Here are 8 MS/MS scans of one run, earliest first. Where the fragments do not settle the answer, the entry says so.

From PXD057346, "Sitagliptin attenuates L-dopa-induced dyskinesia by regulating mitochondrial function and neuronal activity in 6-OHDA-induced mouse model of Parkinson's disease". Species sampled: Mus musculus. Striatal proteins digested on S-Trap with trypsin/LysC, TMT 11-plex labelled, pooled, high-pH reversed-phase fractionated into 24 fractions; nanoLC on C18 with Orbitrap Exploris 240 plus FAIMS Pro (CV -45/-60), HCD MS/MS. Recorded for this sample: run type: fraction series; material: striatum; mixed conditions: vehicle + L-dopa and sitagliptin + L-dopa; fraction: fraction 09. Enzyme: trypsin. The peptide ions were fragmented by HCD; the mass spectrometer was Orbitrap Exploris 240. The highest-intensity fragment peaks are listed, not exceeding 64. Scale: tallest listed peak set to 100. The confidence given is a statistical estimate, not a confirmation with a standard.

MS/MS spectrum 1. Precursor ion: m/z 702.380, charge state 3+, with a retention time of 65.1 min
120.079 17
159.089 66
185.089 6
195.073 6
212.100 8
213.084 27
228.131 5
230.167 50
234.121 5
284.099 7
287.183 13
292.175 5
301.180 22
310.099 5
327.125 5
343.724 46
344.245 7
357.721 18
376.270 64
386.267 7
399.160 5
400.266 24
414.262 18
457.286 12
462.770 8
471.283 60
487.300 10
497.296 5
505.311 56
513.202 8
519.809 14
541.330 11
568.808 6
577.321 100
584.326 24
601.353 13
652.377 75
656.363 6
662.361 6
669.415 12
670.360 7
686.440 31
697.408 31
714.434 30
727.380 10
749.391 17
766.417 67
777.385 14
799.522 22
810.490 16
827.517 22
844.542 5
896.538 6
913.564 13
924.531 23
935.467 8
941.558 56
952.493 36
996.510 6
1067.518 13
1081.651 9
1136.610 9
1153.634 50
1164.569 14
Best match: [+229.1629]-RQSIINPDWNFEK[+229.1629] (confidence 0.99)
Peptide ends: one end was not made by the enzyme
Labelled peaks: 577.321 (b8^2), 652.377 (y3), 766.417 (y4), 159.089 (W immonium), 376.270 (y1), 471.283 (b6^2), 505.311 (y2), 941.558 (b6), 230.167 (cleaved tag), 1153.634 (b8), 952.493 (y5), 686.440 (a4), 697.408 (b4-NH3), 714.434 (b4), 213.084 (int PD), 584.326 (b3-NH3), 924.531 (b6-NH3), 827.517 (b5), 799.522 (a5), 301.180 (b3^2), 414.262 (b5^2), 357.721 (b4^2), 749.391 (y4-NH3), 120.079 (F immonium), 810.490 (b5-NH3), 519.809 (b7^2), 1164.569 (y7), 913.564 (a6), 1067.518 (y6), 601.353 (b3), 487.300 (y2-H2O), 727.380 (b10^2), 1136.610 (b8-NH3), 935.467 (y5-NH3), 513.202 (int NPDW), 462.770 (b6-NH3^2), 212.100 (int NP), 386.267 (b1), 670.360 (b9^2), 185.089 (int PD-CO), 568.808 (b8-NH3^2), 399.160 (int PDW), 292.175 (b3-H2O^2), 228.131 (int IN), 497.296 (b2-NH3), 327.125 (int NPD)

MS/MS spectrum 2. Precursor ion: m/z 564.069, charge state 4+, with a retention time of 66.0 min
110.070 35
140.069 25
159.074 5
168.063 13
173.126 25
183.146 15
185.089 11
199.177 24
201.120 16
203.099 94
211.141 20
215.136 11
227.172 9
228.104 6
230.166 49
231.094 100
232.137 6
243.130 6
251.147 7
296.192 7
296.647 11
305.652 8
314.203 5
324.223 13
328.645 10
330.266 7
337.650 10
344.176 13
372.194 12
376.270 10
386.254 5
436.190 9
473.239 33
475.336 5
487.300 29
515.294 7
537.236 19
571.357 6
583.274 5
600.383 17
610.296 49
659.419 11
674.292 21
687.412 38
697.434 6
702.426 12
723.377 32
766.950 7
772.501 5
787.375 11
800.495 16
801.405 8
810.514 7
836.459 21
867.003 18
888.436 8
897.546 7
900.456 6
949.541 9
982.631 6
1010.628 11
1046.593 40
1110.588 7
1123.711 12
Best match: none found

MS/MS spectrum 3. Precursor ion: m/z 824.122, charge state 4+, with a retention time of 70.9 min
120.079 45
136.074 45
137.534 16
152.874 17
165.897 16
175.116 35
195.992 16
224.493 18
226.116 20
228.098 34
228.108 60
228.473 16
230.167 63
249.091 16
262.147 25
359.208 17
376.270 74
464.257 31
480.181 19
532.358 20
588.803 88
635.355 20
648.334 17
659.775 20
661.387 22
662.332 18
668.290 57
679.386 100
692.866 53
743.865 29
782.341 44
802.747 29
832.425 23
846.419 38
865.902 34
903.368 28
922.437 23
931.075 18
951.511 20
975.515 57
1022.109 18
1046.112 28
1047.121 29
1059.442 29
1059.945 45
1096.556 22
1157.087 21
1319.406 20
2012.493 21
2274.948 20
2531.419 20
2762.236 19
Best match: [+229.1629]-ESK[+229.1629]EEDFYEDLDRFEEN[-17.0265]GTQESR (confidence 0.25); else [+229.1629]-ESK[+229.1629]EEDFYEDLDRFEENGTQ[-17.0265]ESR (confidence 0.10); else another sequence or form (confidence 0.65)
The fragments leave the site open.
Labelled peaks (top candidate): 588.803 (b6^2), 230.167 (cleaved tag), 668.290 (y11^2), 136.074 (Y immonium), 1059.945 (y17^2 M+1), 120.079 (F immonium), 782.341 (y13^2), 175.116 (y1), 865.902 (b10^2), 743.865 (b8^2), 1059.442 (y17^2), 903.368 (y8), 262.147 (y2), 922.437 (b11^2), 659.775 (y11-NH3^2), 662.332 (b7^2), 359.208 (b1)

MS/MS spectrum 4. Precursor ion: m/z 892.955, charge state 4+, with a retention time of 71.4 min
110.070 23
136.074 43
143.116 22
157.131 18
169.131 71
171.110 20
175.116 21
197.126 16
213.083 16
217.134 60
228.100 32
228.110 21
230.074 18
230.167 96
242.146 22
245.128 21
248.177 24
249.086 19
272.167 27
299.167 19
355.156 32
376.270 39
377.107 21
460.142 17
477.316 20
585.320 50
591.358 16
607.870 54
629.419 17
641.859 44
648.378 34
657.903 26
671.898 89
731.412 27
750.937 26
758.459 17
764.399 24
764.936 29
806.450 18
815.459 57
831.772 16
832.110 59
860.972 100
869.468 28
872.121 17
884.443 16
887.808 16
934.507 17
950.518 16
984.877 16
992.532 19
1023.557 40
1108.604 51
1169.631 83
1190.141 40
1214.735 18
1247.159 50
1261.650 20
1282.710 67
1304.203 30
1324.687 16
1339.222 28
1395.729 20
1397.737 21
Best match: LMNDM[+15.9949]TAVALNYGIYK[+229.1629]QDLPNAEEK[+229.1629]PR (confidence 0.95)
Labelled peaks: 230.167 (cleaved tag), 1169.631 (y8), 1282.710 (y9), 217.134 (a2), 1108.604 (y15^2), 1247.159 (y17^2), 585.320 (y8^2), 641.859 (y9^2), 136.074 (Y immonium), 1023.557 (y13^2), 1190.141 (y16^2), 869.468 (y18^3), 1339.222 (y19^2), 272.167 (y2), 764.399 (int YK[+229.1629]QD), 242.146 (int AVA), 245.128 (b2), 1397.737 (y10), 175.116 (y1), 377.107 (int NDM[+15.9949]), 299.167 (int ALN), 629.419 (y3), 758.459 (y4), 831.772 (y17^3)

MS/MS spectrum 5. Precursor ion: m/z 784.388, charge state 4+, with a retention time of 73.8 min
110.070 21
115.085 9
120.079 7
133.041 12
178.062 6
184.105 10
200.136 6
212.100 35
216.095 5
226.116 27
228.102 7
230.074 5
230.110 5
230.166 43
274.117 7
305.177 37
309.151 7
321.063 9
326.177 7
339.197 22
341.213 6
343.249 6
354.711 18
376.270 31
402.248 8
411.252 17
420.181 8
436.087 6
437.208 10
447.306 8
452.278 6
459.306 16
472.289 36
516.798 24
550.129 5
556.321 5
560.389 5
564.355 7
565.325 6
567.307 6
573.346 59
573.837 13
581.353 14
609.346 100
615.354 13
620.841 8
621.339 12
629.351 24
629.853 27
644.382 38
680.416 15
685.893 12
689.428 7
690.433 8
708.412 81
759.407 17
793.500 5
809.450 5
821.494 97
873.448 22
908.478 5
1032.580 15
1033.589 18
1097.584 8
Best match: [+229.1629]-LEHVLPNPQLLC[+57.0215]C[+57.0215]DNTQNDANT[-18.0106]K[+229.1629] (confidence 0.90)
Labelled peaks: 609.346 (b3), 821.494 (b5), 708.412 (b4), 573.346 (y3), 230.166 (cleaved tag), 644.382 (y4), 305.177 (b3^2), 472.289 (b2), 212.100 (int PN), 376.270 (y1), 226.116 (int PQ), 629.853 (b9^2 M+1), 516.798 (b7^2), 629.351 (b9^2), 339.197 (int PQL), 873.448 (y6), 110.070 (H immonium), 354.711 (b4^2), 1033.589 (b7 M+1), 759.407 (y5), 411.252 (b5^2), 459.306 (y2), 1032.580 (b7), 680.416 (a4), 581.353 (a3), 685.893 (b10^2), 133.041 (C(cam) immonium), 184.105 (int PN-CO), 437.208 (int PNPQ), 321.063 (int C[+57.0215]C[+57.0215]), 620.841 (b9-NH3^2), 402.248 (b5-H2O^2), 274.117 (int LC[+57.0215]), 309.151 (int PNP), 565.325 (b8^2), 436.087 (int C[+57.0215]C[+57.0215]D), 343.249 (b1), 452.278 (int PQLL), 230.074 (int DN), 230.110 (int TQ), 793.500 (a5), 556.321 (y3-NH3), 216.095 (int NT), 550.129 (int C[+57.0215]C[+57.0215]DN)

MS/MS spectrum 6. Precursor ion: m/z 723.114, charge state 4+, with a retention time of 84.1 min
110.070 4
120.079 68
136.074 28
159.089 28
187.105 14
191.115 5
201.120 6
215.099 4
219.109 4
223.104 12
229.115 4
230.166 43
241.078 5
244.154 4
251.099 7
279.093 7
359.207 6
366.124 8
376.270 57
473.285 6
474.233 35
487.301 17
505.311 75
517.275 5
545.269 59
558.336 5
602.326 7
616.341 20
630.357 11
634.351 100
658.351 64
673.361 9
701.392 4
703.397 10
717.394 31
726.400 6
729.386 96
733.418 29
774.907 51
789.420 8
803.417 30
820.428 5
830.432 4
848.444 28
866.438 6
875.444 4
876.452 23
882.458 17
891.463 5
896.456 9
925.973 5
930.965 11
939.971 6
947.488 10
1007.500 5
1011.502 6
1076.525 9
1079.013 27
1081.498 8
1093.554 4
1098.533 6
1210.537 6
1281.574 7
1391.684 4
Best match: [+229.1629]-EDAIAFAEK[+229.1629]N[+0.9840]GWSYDVEEK[+229.1629] (confidence 0.99)
Labelled peaks: 634.351 (y3), 729.386 (b5), 505.311 (y2), 120.079 (F immonium), 658.351 (b4), 545.269 (b3), 376.270 (y1), 774.907 (b10^2), 230.166 (cleaved tag), 474.233 (b2), 717.394 (b9^2), 803.417 (b11^2), 733.418 (y4), 848.444 (y5), 136.074 (Y immonium), 159.089 (W immonium), 1079.013 (b15^2), 876.452 (b6), 616.341 (y3-H2O), 487.301 (y2-H2O), 187.105 (int DV-CO), 223.104 (int SY-CO), 930.965 (b13-H2O^2), 630.357 (a4), 947.488 (b7), 673.361 (int AEK[+229.1629]N[+0.9840]), 896.456 (b12^2), 1076.525 (b8), 1081.498 (y7-NH3), 366.124 (int SYD), 251.099 (int SY), 602.326 (int EK[+229.1629]N[+0.9840]), 279.093 (int YD), 201.120 (int VE-CO), 473.285 (int K[+229.1629]N[+0.9840]), 359.207 (b1), 1098.533 (y7), 1011.502 (y6), 939.971 (b13^2), 1007.500 (y13^2), 191.115 (int AF-CO), 558.336 (int AEK[+229.1629]), 517.275 (a3), 219.109 (int AF), 701.392 (a5), 215.099 (int DV), 229.115 (int VE), 244.154 (y2-H2O^2), 830.432 (y5-H2O)

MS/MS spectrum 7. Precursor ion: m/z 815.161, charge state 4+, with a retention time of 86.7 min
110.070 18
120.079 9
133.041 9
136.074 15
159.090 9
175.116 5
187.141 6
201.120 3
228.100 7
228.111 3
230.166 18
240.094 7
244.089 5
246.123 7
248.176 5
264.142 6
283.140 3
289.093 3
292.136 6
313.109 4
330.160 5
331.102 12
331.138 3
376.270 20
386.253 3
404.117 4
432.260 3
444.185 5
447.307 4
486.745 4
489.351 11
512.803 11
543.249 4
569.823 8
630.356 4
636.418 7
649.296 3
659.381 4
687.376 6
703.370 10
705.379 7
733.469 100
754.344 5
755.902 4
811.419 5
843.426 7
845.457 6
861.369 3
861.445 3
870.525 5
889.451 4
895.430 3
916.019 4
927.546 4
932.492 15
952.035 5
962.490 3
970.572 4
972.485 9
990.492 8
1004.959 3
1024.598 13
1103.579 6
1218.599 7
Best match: [+229.1629]-TTPTGW[+15.9949]TLDQC[+57.0215]IQTGVDNPGHPFIK[+229.1629] (confidence 0.75); else another sequence or form (confidence 0.25)
Labelled peaks: 733.469 (y4), 376.270 (y1), 230.166 (cleaved tag), 110.070 (H immonium), 1024.598 (y7), 512.803 (y7^2), 489.351 (y2), 159.090 (W immonium), 120.079 (F immonium), 972.485 (b7-H2O), 133.041 (C(cam) immonium), 990.492 (b7), 569.823 (y8^2), 1218.599 (b9), 636.418 (y3), 705.379 (y11^2), 687.376 (b5), 1103.579 (b8), 292.136 (int PGH), 244.089 (int DQ), 811.419 (y13-NH3^2), 870.525 (y5), 330.160 (int TLD), 404.117 (int DQC[+57.0215]), 889.451 (b6), 659.381 (a5), 630.356 (b4), 755.902 (y12^2), 927.546 (y6), 289.093 (int QC[+57.0215]), 432.260 (b2)

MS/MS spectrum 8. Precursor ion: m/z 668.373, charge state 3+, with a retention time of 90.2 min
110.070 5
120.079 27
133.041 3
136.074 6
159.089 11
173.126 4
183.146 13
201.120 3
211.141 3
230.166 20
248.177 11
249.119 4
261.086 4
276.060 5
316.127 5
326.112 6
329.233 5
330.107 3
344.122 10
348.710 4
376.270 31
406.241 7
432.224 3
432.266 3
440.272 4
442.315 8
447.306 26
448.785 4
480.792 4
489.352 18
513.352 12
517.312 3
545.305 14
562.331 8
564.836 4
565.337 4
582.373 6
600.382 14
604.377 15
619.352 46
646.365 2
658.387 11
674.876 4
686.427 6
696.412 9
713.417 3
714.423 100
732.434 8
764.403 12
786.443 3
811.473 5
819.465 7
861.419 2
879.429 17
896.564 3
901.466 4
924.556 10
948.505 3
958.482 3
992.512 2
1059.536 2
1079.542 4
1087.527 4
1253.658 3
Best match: [+229.1629]-VLASNPIMESIGN[+0.9840]AK[+229.1629] (confidence 0.99)
Labelled peaks: 714.423 (b5), 619.352 (y4), 376.270 (y1), 447.306 (y2), 230.166 (cleaved tag), 545.305 (y3-NH3), 600.382 (b4), 183.146 (int PI-CO), 513.352 (b3), 924.556 (b7), 696.412 (b5-H2O), 562.331 (y3), 442.315 (b2), 732.434 (y5), 819.465 (y6), 582.373 (b4-H2O), 686.427 (a5), 329.233 (b1), 811.473 (b6), 1079.542 (y8), 261.086 (int ME), 173.126 (int SI-CO), 211.141 (int PI), 1253.658 (b10-H2O), 948.505 (y7), 896.564 (a7), 201.120 (int SI)